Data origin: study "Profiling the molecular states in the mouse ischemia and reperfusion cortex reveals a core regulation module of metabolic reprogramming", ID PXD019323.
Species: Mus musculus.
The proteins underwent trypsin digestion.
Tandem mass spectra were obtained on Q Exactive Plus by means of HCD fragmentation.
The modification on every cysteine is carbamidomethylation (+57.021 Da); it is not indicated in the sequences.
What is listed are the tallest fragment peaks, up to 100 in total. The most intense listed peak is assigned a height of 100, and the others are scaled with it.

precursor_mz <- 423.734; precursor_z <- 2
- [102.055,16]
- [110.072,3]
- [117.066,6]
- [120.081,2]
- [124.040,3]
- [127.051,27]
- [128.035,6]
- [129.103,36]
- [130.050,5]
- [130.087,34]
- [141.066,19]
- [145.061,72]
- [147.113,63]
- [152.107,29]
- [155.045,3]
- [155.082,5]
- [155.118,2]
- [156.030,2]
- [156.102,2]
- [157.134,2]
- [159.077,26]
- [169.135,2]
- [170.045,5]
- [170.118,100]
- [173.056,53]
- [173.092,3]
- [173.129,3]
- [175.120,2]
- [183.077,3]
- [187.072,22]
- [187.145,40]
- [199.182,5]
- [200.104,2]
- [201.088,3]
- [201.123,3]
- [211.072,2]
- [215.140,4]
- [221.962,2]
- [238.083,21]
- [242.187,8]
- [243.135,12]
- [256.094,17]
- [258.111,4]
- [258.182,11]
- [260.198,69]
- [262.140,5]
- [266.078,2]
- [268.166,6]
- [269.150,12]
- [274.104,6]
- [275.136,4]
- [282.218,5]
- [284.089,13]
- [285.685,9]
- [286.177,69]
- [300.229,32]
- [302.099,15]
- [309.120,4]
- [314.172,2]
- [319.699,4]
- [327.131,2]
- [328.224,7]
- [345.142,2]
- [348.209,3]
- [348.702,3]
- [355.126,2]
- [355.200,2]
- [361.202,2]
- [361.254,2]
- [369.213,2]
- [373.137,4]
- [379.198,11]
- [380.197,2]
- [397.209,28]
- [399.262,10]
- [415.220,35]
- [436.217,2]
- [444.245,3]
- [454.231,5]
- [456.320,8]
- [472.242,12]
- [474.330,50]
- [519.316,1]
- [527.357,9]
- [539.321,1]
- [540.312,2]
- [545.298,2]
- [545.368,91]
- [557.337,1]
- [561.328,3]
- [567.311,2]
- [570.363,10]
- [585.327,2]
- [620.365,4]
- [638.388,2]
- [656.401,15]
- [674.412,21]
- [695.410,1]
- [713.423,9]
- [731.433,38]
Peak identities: 147.113 y1; 260.198 y2; 474.330 y3; 545.368 y4; 674.412 y5; 731.433 y6; 173.056 b2; 302.099 b3; 373.137 b4; 129.103 y1-H2O; 130.087 y1-NH3; 242.187 y2-H2O; 456.320 y3-H2O; 527.357 y4-H2O; 656.401 y5-H2O; 713.423 y6-H2O; 155.045 b2-H2O; 284.089 b3-H2O; 355.126 b4-H2O; 145.061 a2; 274.104 a3; 345.142 a4; 415.220 parent-NH3²⁺; 159.077 GE-CO internal; 173.092 EA-CO internal; 183.077 EA-H2O internal; 187.072 GE internal; 201.088 EA internal; 258.111 GEA internal; 258.182 AK[+86.0368]-CO internal; 286.177 AK[+86.0368] internal; 300.229 K[+86.0368]I-CO internal; 328.224 K[+86.0368]I internal; 399.262 AK[+86.0368]I internal; 472.242 GEAK[+86.0368] internal; 102.055 imm. E
Peptide: DGEAK[+86.0368]IK (0.90)
Molecular formula: C36H63N9O14
Bonds covered: 6 of 6
Protein: V-type proton ATPase catalytic subunit A (Atp6v1a, P50516)
Taxon: Mus musculus
Order not fixed by the main ion series: none